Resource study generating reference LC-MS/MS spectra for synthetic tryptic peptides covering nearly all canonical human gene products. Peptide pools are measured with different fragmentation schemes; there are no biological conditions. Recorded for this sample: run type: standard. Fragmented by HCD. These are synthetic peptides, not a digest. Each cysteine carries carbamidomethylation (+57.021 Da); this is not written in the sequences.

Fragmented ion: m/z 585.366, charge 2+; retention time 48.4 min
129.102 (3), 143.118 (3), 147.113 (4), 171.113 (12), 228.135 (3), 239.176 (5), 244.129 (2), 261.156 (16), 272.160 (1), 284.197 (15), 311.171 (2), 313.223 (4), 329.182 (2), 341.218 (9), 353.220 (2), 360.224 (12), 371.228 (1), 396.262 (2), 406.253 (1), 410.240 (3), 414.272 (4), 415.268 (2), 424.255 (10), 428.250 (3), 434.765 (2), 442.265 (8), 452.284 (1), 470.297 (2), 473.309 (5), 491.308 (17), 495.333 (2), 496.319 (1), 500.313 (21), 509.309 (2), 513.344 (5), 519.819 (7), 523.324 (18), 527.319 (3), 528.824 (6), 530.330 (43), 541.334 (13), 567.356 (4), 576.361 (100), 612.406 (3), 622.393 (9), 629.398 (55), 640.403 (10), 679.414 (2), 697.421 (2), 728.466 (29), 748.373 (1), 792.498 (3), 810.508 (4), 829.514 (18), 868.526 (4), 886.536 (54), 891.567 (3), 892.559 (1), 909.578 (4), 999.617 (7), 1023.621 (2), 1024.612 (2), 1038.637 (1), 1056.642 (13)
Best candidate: LGLGTVVGLVNK (almost certain)
Residues whose order the peaks leave open: none
Ion assignments: 576.361 is prec-H2O++; 629.398 is y6+; 886.536 is y9+; 530.330 is y5+; 728.466 is y7+; 500.313 is y10++; 523.324 is b6-H2O+; 829.514 is y8+; 491.308 is y10-H2O++; 261.156 is y2+; 284.197 is b3+; 1056.642 is y11+; 541.334 is b6+; 360.224 is y3+; 171.113 is b2+; 424.255 is b5-H2O+; 640.403 is b7+; 622.393 is b7-H2O+; 341.218 is b4+; 442.265 is b5+; 999.617 is y10+; 519.819 is y11-H2O++; 528.824 is y11++; 473.309 is y4+; 313.223 is a4+; 147.113 is y1+; 414.272 is a5+; 868.526 is y9-H2O+; 909.578 is b10+; 810.508 is b9+; 612.406 is a7+; 792.498 is b9-H2O+; 891.567 is b10-H2O+; 129.102 is y1-H2O+; 143.118 is a2+; 228.135 is internal GLG; 329.182 is internal GLGT; 697.421 is b8+; 244.129 is y2-NH3+; 434.765 is y9-H2O++; 679.414 is b8-H2O+; 1023.621 is b11+; 406.253 is y8-H2O++; 371.228 is internal LGTV; 272.160 is internal LGT; 1038.637 is y11-H2O+